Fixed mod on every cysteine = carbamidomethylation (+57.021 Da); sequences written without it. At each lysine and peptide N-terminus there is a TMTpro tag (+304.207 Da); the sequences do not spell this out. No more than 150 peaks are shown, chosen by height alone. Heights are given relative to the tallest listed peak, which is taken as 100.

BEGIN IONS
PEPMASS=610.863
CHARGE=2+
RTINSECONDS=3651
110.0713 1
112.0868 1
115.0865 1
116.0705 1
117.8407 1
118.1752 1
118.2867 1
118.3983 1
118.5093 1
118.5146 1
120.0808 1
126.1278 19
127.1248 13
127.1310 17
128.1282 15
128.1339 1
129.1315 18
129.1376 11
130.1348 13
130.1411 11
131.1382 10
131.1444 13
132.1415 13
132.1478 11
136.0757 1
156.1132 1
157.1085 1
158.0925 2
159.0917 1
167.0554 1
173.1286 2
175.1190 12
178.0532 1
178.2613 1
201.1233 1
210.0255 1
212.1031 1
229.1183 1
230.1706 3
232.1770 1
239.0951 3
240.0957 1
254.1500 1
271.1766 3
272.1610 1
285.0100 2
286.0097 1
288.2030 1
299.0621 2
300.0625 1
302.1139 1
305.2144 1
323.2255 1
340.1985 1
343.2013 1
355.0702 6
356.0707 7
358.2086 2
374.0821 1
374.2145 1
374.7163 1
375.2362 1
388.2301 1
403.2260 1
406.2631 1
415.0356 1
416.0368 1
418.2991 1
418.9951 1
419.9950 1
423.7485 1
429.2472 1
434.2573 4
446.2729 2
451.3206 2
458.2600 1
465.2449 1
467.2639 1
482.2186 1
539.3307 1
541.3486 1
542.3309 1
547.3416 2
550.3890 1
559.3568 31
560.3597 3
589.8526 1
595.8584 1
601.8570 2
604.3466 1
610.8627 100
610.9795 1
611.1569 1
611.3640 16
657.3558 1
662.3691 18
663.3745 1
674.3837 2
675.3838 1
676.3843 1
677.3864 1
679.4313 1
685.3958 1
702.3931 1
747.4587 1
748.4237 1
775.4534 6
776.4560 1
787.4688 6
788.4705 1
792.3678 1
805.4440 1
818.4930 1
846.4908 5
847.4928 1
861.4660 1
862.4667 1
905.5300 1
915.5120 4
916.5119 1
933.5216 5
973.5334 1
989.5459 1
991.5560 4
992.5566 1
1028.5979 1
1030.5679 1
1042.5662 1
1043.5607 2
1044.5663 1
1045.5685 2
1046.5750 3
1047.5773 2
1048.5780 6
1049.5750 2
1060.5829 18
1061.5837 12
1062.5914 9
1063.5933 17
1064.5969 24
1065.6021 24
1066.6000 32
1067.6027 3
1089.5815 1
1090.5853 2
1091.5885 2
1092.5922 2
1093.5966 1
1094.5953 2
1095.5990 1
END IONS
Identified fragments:
m/z 112.0868: immonium R-NH3
m/z 126.1278: reporter ion
m/z 127.1248: reporter ion
m/z 127.1310: reporter ion
m/z 128.1282: reporter ion
m/z 128.1339: reporter ion
m/z 129.1315: reporter ion
m/z 129.1376: reporter ion
m/z 130.1348: reporter ion
m/z 130.1411: reporter ion
m/z 131.1382: reporter ion
m/z 131.1444: reporter ion
m/z 132.1415: reporter ion
m/z 132.1478: reporter ion
m/z 157.1085: y1-H2O
m/z 158.0925: y1-NH3
m/z 175.1190: y1
m/z 254.1500: int. LAS-H2O
m/z 271.1766: y2-NH3
m/z 272.1610: int. LAS
m/z 288.2030: y2
m/z 305.2144: tag ion
m/z 358.2086: y3-NH3
m/z 375.2362: y3
m/z 406.2631: a1
m/z 429.2472: y4-NH3
m/z 434.2573: b1
m/z 446.2729: y4
m/z 541.3486: y5-H2O
m/z 542.3309: y5-NH3
m/z 547.3416: b2
m/z 559.3568: y5
m/z 560.3597: y5 M+1
m/z 601.8570: precursor-H2O++
m/z 610.8627: precursor++
m/z 611.3640: precursor++ M+1
m/z 657.3558: y6-NH3
m/z 662.3691: b3
m/z 663.3745: b3 M+1
m/z 674.3837: y6
m/z 675.3838: y6 M+1
m/z 747.4587: a4
m/z 775.4534: b4
m/z 776.4560: b4 M+1
m/z 787.4688: y7
m/z 788.4705: y7 M+1
m/z 818.4930: a5
m/z 846.4908: b5
m/z 847.4928: b5 M+1
m/z 905.5300: a6
m/z 915.5120: b6-H2O
m/z 916.5119: b6-H2O M+1
m/z 933.5216: b6
m/z 1028.5979: b7-H2O
ID: ELDLASLR
Estimated probability: 99%
Chemical formula: C47[13C]7H94N12[15N]2O17; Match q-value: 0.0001; Order taken from the database: none

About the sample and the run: The sample originates from Mus musculus. Sample conditions: material: heart. Proteins were cut into peptides with trypsin. Instrument: Orbitrap Fusion Lumos; fragmentation: HCD.